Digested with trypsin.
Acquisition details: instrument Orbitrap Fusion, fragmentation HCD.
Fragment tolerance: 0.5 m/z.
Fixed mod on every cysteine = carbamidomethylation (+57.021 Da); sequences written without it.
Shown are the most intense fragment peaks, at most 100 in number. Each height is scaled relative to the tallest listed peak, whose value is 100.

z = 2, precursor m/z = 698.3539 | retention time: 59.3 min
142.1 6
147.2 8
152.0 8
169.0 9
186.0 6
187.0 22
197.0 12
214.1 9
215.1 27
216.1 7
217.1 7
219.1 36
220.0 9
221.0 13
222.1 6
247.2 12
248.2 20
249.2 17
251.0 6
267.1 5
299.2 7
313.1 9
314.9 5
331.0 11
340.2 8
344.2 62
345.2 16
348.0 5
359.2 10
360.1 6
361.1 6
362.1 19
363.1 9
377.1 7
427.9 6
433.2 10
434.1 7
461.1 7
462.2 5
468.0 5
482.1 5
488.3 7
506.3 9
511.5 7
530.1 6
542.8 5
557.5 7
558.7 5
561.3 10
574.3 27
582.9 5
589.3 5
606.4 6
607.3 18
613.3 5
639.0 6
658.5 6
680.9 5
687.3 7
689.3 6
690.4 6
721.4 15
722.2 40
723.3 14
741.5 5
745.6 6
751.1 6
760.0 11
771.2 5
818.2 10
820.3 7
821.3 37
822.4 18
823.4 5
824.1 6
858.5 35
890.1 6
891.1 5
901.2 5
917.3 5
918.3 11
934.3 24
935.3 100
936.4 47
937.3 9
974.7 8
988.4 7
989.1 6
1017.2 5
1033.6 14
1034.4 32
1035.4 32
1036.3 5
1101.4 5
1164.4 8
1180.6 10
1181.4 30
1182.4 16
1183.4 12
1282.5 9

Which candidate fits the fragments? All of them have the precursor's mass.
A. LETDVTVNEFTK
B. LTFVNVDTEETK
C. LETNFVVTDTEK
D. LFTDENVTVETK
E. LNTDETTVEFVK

The answer is B. How many b and y ions match? 6 for A, 16 for B, 4 for C, 7 for D and 5 for E.

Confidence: 0.99
Peak annotations: 935.3 y8, 344.2 b3-18, 936.4 y8 iso1, 722.2 y6, 821.3 y7, 1034.4 y9, 1181.4 y10, 215.1 b2, 187.0 a2, 248.2 y2, 362.1 b3, 822.4 y7 iso1, 607.3 y5, 1182.4 y10 iso1, 723.3 y6 iso1, 197.0 b2-18, 918.3 y8-17, 433.2 a4, 359.2 y3-18, 506.3 y4, 1282.5 y11, 147.2 y1, 1164.4 y10-17, 377.1 y3, 461.1 b4, 917.3 y8-18, 771.2 b7-18